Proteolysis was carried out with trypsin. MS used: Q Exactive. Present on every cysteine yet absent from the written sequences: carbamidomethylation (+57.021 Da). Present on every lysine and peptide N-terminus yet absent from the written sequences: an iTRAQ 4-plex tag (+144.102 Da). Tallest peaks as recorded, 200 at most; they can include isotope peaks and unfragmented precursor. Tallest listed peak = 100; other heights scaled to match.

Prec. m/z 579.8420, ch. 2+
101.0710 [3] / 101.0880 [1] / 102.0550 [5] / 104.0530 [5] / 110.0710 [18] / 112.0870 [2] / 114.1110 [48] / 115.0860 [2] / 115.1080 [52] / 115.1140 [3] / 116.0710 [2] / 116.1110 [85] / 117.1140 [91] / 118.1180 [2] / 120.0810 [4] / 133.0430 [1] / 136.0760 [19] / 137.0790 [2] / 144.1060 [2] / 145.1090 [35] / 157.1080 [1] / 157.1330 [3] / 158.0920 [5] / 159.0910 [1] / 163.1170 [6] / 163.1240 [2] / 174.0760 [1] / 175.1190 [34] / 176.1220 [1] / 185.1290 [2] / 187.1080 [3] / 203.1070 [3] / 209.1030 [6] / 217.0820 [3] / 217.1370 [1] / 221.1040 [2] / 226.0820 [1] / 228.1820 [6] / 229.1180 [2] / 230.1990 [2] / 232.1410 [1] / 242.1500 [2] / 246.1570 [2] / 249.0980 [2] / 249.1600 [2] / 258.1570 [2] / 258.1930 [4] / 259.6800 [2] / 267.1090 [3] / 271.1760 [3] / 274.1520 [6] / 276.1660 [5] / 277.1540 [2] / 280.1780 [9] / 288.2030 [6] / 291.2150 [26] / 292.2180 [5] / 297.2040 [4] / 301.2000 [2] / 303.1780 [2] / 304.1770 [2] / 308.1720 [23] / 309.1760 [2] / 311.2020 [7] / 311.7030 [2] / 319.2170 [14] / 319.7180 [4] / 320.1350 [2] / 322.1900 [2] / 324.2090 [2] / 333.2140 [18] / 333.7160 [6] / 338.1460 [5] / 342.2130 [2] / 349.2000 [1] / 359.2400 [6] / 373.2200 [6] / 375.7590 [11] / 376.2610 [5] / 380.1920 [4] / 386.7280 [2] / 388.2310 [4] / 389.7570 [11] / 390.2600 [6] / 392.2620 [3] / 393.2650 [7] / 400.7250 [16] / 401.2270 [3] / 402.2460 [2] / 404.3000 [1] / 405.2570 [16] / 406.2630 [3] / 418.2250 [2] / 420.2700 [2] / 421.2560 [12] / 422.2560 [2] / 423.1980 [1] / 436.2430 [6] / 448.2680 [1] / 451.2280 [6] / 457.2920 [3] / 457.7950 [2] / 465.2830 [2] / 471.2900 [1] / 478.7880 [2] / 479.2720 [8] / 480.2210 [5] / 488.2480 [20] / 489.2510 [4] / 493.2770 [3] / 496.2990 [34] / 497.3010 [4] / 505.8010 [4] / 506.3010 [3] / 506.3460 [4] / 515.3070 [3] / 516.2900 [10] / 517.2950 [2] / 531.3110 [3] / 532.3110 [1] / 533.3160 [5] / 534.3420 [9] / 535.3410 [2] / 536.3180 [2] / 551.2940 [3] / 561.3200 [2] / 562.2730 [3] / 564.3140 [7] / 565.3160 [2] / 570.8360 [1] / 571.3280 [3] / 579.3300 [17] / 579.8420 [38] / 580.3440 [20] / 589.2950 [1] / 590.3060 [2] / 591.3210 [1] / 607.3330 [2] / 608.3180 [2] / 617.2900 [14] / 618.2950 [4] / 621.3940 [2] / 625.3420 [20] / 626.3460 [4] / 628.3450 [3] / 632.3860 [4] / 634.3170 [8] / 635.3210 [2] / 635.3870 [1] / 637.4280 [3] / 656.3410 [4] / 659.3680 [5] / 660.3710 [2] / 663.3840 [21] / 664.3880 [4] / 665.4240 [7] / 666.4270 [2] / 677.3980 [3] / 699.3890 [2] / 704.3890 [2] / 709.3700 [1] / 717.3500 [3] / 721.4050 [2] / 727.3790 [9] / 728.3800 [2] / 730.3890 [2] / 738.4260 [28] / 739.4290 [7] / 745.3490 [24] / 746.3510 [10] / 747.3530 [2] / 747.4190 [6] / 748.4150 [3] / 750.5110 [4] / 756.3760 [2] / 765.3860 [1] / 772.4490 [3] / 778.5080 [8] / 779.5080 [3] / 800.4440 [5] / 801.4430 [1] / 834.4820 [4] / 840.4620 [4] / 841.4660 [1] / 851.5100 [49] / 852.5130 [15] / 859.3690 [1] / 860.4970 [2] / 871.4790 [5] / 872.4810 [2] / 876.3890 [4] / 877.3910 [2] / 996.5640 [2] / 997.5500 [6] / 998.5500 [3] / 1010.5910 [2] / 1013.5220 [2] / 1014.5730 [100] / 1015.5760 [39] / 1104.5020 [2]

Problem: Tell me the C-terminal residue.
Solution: R, that is, arginine.

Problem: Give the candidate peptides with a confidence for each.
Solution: YLLEHAIR (99%)

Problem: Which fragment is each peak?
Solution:
102.0550: immonium E
110.0710: immonium H
112.0870: immonium R-NH3
114.1110: reporter ion
115.1080: reporter ion
115.1140: reporter ion
116.1110: reporter ion
117.1140: reporter ion
118.1180: reporter ion isotope
136.0760: immonium Y
137.0790: immonium Y isotope
145.1090: whole tag
157.1080: y1-H2O
158.0920: y1-NH3
175.1190: y1
176.1220: y1 isotope
271.1760: y2-NH3
280.1780: a1
288.2030: y2
308.1720: b1
309.1760: b1 isotope
320.1350: EHA-H2O internal
322.1900: HAI internal
338.1460: EHA internal
342.2130: y3-NH3
359.2400: y3
380.1920: LEH internal
393.2650: a2
400.7250: b5++
401.2270: b5++ isotope
421.2560: b2
422.2560: b2 isotope
436.2430: b6++
451.2280: LEHA internal
479.2720: y4-NH3
493.2770: LLEH internal
496.2990: y4
497.3010: y4 isotope
506.3460: a3
534.3420: b3
535.3410: b3 isotope
570.8360: precursor-H2O++
571.3280: precursor-NH3++
579.8420: precursor++
580.3440: precursor++ isotope
607.3330: y5-H2O
608.3180: y5-NH3
625.3420: y5
626.3460: y5 isotope
635.3870: a4
663.3840: b4
664.3880: b4 isotope
721.4050: y6-NH3
738.4260: y6
739.4290: y6 isotope
772.4490: a5
800.4440: b5
801.4430: b5 isotope
834.4820: y7-NH3
851.5100: y7
852.5130: y7 isotope
871.4790: b6
872.4810: b6 isotope

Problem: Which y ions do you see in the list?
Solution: y1, y2, y3, y4, y5, y6 and y7.

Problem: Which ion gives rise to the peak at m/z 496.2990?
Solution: m/z: 496.2990 | Ion: y4 | Description: the last 4 residues (HAIR), charge 1+